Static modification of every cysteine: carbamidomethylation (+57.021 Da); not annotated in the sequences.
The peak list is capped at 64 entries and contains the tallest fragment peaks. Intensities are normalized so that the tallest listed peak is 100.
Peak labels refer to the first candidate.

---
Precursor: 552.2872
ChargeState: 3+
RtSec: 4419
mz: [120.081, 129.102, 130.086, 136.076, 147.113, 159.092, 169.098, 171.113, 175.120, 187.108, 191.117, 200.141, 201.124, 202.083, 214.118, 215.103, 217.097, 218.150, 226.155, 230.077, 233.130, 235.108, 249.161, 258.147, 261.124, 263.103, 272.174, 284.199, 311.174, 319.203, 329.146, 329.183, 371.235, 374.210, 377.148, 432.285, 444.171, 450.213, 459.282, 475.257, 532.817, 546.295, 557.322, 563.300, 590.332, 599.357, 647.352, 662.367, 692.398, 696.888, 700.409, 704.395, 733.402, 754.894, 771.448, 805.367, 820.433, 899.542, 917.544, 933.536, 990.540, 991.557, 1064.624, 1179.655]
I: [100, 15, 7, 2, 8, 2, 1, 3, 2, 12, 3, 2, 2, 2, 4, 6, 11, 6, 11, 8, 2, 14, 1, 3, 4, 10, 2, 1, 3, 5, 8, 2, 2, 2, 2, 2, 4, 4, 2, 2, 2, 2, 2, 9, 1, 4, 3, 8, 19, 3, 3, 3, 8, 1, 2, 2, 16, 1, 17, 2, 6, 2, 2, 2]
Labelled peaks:
147.113 y1
218.150 y2
319.203 y3
432.285 y4
692.398 y6
917.544 y8
459.282 y8^2+
1064.624 y9
532.817 y9^2+
1179.655 y10
590.332 y10^2+
647.352 y11^2+
696.888 y12^2+
263.103 b2
754.894 b13^2+
129.102 y1-H2O
130.086 y1-NH3
200.141 y2-H2O
201.124 y2-NH3
899.542 y8-H2O
235.108 a2
546.295 precursor-H2O^3+
187.108 int. DV-CO
202.083 int. ND-CO
215.103 int. DV
226.155 int. PK
230.077 int. ND
233.130 int. PY-CO
261.124 int. PY
329.146 int. DVN
374.210 int. PYL
377.148 int. NDF
475.257 int. PYLT
599.357 int. PKPYL
700.409 int. PKPYLT
120.081 F immonium
136.076 Y immonium
Best hit: FDVNDFPKPYLTAK
Reliability: very high
Next best: nothing close
PTMs: none
Monoisotopic mass: 1653.8403 Da
Matched intensity: 73%
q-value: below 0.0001
Source protein: Uncharacterized protein (LOC101258809, A0A3Q7FBG9)
Position in protein: 99-112
Species: Solanum lycopersicum
Order not shown by the fragments: F1-D2, P7-K8, P9-Y10

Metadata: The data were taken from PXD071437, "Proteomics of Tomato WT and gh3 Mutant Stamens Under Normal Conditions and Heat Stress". organism=Solanum lycopersicum. enzyme=trypsin. The peptides were measured on Q Exactive.